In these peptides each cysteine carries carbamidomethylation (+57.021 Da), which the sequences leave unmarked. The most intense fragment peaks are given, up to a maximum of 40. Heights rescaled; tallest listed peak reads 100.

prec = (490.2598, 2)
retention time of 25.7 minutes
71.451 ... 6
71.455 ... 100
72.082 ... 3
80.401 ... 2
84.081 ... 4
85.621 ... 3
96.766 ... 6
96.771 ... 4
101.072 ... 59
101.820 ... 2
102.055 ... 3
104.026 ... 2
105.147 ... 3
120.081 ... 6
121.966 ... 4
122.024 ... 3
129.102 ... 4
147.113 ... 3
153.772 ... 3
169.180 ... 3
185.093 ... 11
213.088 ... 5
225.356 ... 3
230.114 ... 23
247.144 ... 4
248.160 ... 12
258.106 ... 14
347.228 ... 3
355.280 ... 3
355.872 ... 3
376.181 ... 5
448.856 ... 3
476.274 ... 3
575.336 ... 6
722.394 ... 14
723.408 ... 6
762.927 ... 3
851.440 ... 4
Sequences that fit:
1. QEFDVITK	0.99
Mods: none
Elemental formula: C44H70N10O15
Precursor mass error: +2.9 ppm
Bonds covered: 5 of 7
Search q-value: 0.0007
From protein: Zinc finger, DBF-type containing 2 (Zdbf2, D4A582)
Protein positions: 1116-1123
Protein's organism: Rattus norvegicus
Annotation: a1 = 101.072; a2 = 230.114; y6 = 722.394; b2 = 258.106; y2 = 248.160; F immonium = 120.081; y5 = 575.336; y7 = 851.440; K-NH3 immonium = 84.081; y1-H2O = 129.102; V immonium = 72.082; y1 = 147.113; E immonium = 102.055

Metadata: The sample is from Rattus norvegicus. Sample details: treatment: vehicle (DMSO); dose: 0 µM (1% DMSO); time: 24 h. Digestion was done with trypsin. Instrument used: Q Exactive.